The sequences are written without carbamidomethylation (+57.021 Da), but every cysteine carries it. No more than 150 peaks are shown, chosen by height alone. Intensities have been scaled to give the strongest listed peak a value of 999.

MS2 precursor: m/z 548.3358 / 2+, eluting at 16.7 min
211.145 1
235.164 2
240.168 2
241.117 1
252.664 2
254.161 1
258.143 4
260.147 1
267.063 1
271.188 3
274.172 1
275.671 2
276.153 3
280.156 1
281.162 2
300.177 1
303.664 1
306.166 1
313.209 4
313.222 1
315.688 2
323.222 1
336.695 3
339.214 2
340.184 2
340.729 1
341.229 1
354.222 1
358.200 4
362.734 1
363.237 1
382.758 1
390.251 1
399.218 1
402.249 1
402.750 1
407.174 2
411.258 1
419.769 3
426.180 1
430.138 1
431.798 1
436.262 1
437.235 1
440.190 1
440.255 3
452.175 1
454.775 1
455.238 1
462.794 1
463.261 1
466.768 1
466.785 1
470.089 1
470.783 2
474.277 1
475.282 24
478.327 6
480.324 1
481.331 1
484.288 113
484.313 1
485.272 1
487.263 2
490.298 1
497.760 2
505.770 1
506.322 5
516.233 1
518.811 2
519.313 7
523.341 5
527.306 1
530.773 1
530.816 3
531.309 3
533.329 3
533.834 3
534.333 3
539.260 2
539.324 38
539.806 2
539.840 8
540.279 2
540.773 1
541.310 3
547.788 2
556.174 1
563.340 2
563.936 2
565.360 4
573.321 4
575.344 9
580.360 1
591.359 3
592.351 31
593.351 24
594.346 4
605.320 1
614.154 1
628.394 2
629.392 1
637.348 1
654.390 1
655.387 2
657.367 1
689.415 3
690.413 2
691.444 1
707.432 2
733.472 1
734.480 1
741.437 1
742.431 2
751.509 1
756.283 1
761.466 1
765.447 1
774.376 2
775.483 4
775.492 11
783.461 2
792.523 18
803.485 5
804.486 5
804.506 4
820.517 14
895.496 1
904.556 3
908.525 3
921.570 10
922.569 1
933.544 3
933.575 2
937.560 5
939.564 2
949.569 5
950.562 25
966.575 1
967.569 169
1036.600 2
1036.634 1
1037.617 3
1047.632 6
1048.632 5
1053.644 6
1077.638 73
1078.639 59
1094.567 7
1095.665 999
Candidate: RRPLSPIEK
Assignment confidence: 90%
Modified residues: none
Chemical formula: C48H86N16O13
Error: +0.9 ppm
Intensity explained: 61%
Source protein: Homoserine kinase (thrB, B8H4W6)
Position in protein: 255-263
Organism: Caulobacter vibrioides
Measured neutral mass: 1094.657 Da
Order not shown by the fragments: P3-L4, S5-P6
Peak assignments: 1095.665 precursor | 539.324 precursor-H2O++ | 475.282 b(8)++ | 792.523 a(7) | 820.517 b(7) | 921.570 y(8)-H2O | 506.322 b(4)-NH3 | 803.485 b(7)-NH3 | 804.486 b(7)-NH3 M+1 | 949.569 b(8) | 523.341 b(4) | 313.209 b(2) | 573.321 y(5) | 258.143 y(2)-H2O | 689.415 b(6)-H2O | 276.153 y(2) | 783.461 y(7) | 690.413 b(6)-H2O M+1 | 707.432 b(6) | 939.564 y(8) | 922.569 y(8)-H2O M+1 | 354.222 b(6)++ | 466.768 b(8)-NH3++ | 765.447 y(7)-H2O | 402.249 b(7)-NH3++ | 402.750 b(7)-NH3++ M+1

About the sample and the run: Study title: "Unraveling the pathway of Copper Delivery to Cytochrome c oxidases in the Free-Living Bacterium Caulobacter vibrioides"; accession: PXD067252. This sample is of Caulobacter vibrioides NA1000 origin. Experimental condition: strain: NA1000; material: whole cells. Digestion of the proteins employed trypsin. Spectrometer: timsTOF Pro.